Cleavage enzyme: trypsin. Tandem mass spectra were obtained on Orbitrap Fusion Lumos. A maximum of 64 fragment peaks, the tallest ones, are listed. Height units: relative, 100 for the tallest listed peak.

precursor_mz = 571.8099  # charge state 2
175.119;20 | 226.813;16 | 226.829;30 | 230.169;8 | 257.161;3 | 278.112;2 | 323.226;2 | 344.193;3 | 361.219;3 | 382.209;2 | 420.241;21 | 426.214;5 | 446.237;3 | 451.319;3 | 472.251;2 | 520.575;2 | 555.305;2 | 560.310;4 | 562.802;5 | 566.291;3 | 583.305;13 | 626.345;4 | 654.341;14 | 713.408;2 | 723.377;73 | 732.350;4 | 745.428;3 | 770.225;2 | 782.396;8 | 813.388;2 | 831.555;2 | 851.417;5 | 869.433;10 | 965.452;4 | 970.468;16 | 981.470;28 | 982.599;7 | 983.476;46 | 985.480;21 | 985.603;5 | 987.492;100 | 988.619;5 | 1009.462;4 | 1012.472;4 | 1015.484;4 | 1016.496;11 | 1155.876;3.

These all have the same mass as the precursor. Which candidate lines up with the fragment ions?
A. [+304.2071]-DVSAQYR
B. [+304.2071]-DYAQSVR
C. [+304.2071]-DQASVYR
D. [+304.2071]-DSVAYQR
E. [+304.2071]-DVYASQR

It is B, [+304.2071]-DYAQSVR. How many b and y ions match? 3 for A, 9 for B, 3 for C, 3 for D and 3 for E.

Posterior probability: 99%
Peak labels:
175.119: y1
257.161: y2-NH3
344.193: y3-NH3
361.219: y3
420.241: b1
472.251: y4-NH3
555.305: a2
560.310: y5
562.802: prec-H2O(2+)
583.305: b2
626.345: a3
654.341: b3
723.377: y6
782.396: b4
851.417: b5-H2O
869.433: b5